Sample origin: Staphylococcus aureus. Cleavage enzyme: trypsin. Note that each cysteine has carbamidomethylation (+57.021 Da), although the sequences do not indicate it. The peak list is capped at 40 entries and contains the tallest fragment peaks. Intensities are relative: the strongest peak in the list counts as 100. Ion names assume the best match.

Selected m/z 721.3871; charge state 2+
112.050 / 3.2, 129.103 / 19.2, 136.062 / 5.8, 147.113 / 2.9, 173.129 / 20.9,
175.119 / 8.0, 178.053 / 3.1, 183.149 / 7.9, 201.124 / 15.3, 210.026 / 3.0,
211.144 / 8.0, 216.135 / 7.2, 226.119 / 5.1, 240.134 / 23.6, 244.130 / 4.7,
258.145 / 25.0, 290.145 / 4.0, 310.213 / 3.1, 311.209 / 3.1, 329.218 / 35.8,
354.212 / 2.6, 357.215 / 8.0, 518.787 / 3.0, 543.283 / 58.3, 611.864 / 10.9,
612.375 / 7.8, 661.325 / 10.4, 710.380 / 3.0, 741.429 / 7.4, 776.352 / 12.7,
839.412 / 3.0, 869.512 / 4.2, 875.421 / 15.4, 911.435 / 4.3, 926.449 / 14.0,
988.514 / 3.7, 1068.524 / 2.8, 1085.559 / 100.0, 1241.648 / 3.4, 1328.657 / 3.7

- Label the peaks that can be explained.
  175.12 is y(1); 290.15 is y(2); 661.33 is y(5); 776.35 is y(6); 875.42 is y(7); 988.51 is y(8); 1085.56 is y(9); 543.28 is y(9)++; 1241.65 is y(11); 201.12 is b(2); 258.15 is b(3); 357.22 is b(4); 1068.52 is y(9)-NH3; 240.13 is b(3)-H2O; 173.13 is a(2); 329.22 is a(4); 183.15 is PI-CO internal; 211.14 is PI internal; 226.12 is SGV-H2O internal; 244.13 is SGV internal; 310.21 is VPI internal

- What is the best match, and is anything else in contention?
  ISGVPIVDNKEDR
Posterior probability: 99%

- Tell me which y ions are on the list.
  y1, y2, y5, y6, y7, y8, y9 and y11.

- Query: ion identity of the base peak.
  m/z 1085.559 is y(9): the last 9 residues (PIVDNKEDR), charge 1+.

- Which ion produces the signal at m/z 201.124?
  Assignment for m/z 201.124: b(2), i.e. the first 2 residues (IS), charge 1+.